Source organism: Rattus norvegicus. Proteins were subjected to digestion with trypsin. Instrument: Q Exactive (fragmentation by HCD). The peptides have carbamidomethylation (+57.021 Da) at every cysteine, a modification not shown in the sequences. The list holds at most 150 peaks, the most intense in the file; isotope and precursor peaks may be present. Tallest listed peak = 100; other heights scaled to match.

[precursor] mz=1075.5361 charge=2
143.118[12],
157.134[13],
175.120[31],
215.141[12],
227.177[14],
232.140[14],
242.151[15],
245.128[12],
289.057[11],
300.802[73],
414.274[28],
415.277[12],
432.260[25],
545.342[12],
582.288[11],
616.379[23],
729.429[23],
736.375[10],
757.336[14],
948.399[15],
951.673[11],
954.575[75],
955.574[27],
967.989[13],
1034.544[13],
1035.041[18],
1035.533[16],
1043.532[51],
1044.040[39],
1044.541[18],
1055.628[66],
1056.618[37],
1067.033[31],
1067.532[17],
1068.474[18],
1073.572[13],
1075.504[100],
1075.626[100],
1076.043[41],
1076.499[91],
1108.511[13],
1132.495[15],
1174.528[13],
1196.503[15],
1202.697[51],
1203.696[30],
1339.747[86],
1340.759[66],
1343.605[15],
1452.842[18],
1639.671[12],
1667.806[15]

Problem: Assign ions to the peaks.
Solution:
y1: 175.120
LQ internal: 242.151
y2-NH3: 245.128
y4: 432.260
y5: 545.342
y6: 616.379
b8: 948.399
y9: 954.575
y9 isotope: 955.574
y10: 1055.628
p-NH3++: 1067.033
p-NH3++ isotope: 1067.532
b10: 1196.503
y11: 1202.697
y11 isotope: 1203.696
y12: 1339.747
y12 isotope: 1340.759
y13: 1452.842

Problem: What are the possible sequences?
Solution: {"ESGYNM(ox)IHFTPLQALGLSR": "near certain, 99%"}

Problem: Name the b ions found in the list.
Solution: b8 and b10.

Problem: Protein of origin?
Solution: Glycogen debranching enzyme (Agl, A6HVA9), residues 152 to 170.